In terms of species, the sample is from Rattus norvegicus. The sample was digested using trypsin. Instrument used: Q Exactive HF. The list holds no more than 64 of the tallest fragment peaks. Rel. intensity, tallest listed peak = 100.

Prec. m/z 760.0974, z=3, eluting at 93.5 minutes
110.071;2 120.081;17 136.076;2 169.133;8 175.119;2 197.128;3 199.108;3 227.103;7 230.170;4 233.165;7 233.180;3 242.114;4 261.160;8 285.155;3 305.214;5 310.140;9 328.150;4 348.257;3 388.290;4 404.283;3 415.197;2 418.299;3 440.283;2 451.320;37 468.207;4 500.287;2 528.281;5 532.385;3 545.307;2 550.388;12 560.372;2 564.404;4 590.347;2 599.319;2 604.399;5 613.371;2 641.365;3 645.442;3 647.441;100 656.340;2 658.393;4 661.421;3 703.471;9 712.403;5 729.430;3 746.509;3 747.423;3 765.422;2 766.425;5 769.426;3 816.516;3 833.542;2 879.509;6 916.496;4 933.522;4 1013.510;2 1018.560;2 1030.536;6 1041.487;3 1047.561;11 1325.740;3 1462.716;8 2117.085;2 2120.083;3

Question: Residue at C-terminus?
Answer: That is lysine (K).

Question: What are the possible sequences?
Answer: FLLGNLAGFNPETASVPVK[TMTpro]
Confidence: 99%

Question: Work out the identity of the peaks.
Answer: 120.08: imm(F); 169.13: int(VP-CO); 197.13: int(VP); 199.11: int(PE-CO); 227.10: int(PE); 233.17: a2; 261.16: b2; 285.16: int(LGN); 305.21: tag ion; 310.14: int(PET-H2O); 328.15: int(PET); 451.32: y1; 528.28: b5-NH3; 545.31: b5; 550.39: y2; 641.37: b6-NH3; 647.44: y3; 658.39: b6; 712.40: b7-NH3; 729.43: b7; 746.51: y4; 766.43: y12-H2O++; 769.43: b8-NH3; 816.52: y5-NH3; 833.54: y5; 916.50: b9-NH3; 933.52: b9; 1030.54: b10-NH3; 1047.56: b10

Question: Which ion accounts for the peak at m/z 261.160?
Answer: That's b2 at m/z 261.160, in other words the first 2 residues (FL), charge 1+.

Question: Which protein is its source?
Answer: Isoleucine--tRNA ligase, mitochondrial (Iars2, A0A0G2K261), residues 732 to 750.

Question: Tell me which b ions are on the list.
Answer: b2, b5, b6, b7, b9 and b10.

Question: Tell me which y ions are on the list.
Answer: y1, y2, y3, y4 and y5.